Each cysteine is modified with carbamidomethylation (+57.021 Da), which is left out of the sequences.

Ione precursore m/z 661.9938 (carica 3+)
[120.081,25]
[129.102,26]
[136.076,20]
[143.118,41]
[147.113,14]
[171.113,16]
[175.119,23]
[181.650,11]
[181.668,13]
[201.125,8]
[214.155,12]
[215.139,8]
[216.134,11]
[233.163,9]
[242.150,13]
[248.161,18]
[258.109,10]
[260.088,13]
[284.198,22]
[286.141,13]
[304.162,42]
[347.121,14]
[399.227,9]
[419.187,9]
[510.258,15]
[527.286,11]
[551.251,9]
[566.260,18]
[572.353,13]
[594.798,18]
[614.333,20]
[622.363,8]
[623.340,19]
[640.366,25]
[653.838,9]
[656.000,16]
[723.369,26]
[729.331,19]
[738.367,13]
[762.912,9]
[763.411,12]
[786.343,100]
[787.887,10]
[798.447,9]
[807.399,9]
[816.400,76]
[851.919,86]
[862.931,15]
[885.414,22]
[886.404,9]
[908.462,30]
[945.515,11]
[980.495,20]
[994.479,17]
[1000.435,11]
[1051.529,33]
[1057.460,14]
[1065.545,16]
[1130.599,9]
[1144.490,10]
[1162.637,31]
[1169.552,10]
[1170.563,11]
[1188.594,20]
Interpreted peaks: 120.081 = F immonium, 136.076 = Y immonium, 175.119 = y1, 214.155 = a2, 242.150 = b2, 260.088 = int. SGD, 286.141 = int. IDG, 304.162 = y2, 347.121 = int. SSGD, 399.227 = int. IIDG, 419.187 = y3, 510.258 = b5-NH3, 527.286 = b5, 566.260 = y4, 622.363 = b6-H2O, 623.340 = b6-NH3, 640.366 = b6, 656.000 = precursor-H2O+++, 729.331 = y5, 786.343 = y6, 885.414 = y7, 1000.435 = y8, 1057.460 = y9, 1144.490 = y10
Rank 1: QIIDGLLSSGDVGYFDER
Estimated probability: 99%
Elemental formula: C87H134N22O31 | Monoisotopic mass: 1982.9585 Da | Bond coverage: 13 of 17 | Order not shown by the fragments: Q1-I2, I3-G5, L7-S8
Probably co-isolated: GLLAGESGIHALEDEFVTK/3 at m/z 662.68, with 147.113 = y1, 171.113 = b2, 248.161 = y2, 284.198 = b3, 738.367 = y6, 980.495 = y8, 1051.529 = y9, 1188.594 = y10

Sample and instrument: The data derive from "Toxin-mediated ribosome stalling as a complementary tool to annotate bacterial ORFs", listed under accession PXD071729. Organism(s): Mycobacterium tuberculosis H37Rv. Digestion of the proteins employed trypsin. Which instrument? Orbitrap Eclipse.